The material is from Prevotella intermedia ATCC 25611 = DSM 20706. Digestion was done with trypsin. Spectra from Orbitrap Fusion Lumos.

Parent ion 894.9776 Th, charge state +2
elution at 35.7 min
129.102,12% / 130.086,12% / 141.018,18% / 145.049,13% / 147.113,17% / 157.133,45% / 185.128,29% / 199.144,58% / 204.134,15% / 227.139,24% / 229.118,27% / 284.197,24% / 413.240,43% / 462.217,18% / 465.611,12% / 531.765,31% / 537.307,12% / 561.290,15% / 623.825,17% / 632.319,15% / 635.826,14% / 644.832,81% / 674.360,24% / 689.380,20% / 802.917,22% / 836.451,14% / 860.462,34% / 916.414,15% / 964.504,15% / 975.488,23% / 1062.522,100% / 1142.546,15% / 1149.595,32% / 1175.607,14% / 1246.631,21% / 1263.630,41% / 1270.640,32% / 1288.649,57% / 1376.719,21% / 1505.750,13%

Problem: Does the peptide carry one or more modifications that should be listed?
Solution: No.

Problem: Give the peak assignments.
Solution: y1-H2O = 129.10; y1-NH3 = 130.09; y1 = 147.11; a2 = 157.13; b2 = 185.13; y2 = 204.13; b3 = 284.20; b4 = 413.24; y4 = 462.22; y5 = 561.29; y11(2+) = 632.32; y6 = 689.38; y14(2+) = 802.92; y7 = 836.45; y8 = 964.50; y10 = 1149.60; y11 = 1263.63; y12 = 1376.72; y13 = 1505.75

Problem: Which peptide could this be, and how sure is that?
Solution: AIVEINGQQFKVEEGK (confidence 99%)

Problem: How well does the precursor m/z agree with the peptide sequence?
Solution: Error -0.6 ppm vs. calculated m/z 894.9782.

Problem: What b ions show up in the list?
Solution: b2, b3 and b4.

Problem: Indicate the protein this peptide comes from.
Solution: Large ribosomal subunit protein bL21 (rplU, A0A0T7ANU1), residues 17 to 32.